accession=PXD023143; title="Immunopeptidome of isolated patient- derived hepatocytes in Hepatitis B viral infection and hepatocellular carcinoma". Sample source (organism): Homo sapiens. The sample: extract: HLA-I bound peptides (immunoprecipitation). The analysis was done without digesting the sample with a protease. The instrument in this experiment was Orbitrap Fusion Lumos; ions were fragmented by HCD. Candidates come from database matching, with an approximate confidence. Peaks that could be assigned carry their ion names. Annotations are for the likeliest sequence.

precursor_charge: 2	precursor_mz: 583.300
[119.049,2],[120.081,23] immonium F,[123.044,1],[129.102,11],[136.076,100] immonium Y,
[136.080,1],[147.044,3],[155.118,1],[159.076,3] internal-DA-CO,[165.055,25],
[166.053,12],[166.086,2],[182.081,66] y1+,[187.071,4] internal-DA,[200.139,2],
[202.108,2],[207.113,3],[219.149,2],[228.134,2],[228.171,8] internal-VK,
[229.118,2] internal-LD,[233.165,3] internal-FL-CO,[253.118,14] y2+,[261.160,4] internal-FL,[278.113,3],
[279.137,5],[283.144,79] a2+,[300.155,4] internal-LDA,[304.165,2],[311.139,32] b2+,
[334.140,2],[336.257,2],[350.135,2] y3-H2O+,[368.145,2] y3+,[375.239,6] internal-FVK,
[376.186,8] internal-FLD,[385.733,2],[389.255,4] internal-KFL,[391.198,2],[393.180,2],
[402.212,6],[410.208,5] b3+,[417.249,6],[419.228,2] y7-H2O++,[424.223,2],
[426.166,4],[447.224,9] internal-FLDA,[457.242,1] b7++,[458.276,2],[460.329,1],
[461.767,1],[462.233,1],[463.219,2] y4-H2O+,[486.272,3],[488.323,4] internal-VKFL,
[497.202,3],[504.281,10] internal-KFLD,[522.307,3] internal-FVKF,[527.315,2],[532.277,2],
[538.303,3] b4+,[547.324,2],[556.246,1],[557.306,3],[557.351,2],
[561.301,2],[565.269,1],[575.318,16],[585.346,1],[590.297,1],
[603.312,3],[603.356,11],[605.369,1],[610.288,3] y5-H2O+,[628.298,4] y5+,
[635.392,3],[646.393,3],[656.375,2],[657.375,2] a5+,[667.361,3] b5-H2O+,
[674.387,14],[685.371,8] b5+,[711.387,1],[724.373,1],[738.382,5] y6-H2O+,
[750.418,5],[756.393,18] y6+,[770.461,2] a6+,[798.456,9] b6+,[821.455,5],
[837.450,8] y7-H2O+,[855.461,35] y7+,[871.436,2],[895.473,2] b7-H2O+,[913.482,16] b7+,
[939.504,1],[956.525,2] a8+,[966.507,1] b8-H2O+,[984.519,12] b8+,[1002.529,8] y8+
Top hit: YFVKFLDAY, very strong, 99%
Calculated mass: 1164.5855 Da
Explained intensity: 72%
Order not shown by the fragments: none